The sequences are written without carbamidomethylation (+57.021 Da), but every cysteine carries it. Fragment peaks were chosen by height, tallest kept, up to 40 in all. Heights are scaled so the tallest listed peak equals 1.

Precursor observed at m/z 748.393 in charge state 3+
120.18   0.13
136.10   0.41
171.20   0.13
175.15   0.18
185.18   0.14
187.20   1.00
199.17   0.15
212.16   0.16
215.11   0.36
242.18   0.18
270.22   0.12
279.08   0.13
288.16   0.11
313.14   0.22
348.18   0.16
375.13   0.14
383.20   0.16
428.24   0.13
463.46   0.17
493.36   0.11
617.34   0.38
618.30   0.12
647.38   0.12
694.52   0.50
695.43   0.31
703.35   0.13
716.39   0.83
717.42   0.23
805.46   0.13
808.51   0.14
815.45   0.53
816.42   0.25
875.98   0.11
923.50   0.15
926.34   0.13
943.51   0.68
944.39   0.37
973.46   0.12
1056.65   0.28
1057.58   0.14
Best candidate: DVYDPNTPTALIQVVNQSIR
P(correct): 99%
Mods: none; Elemental formula: C98H159N27O33; Matched intensity: 63%; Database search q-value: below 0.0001; Protein match: Putative virion structural protein 2 (SPN3US_0048, G5DEE1); Residues: 261-280; Protein's organism: Salmonella phage; Measured neutral mass: 2242.157 Da
What each peak is: 136.10: immonium Y, 175.15: y1, 187.20: a2, 215.11: b2, 270.22: y2-H2O, 288.16: y2, 375.13: y3, 617.34: y5, 618.30: y5 iso1, 716.39: y6, 717.42: y6 iso1, 815.45: y7, 816.42: y7 iso1, 875.98: y16++, 943.51: y8, 944.39: y8 iso1, 1056.65: y9, 1057.58: y9 iso1

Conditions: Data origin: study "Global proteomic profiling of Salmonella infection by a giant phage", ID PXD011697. Origin (species): Salmonella phage SPN3US. Conditions of this sample: material: cells; medium: M9CA medium with glucose. The peptides come from proteins digested with trypsin. What were the spectra measured on? Orbitrap Fusion Lumos. Fragment tolerance: 0.5 m/z.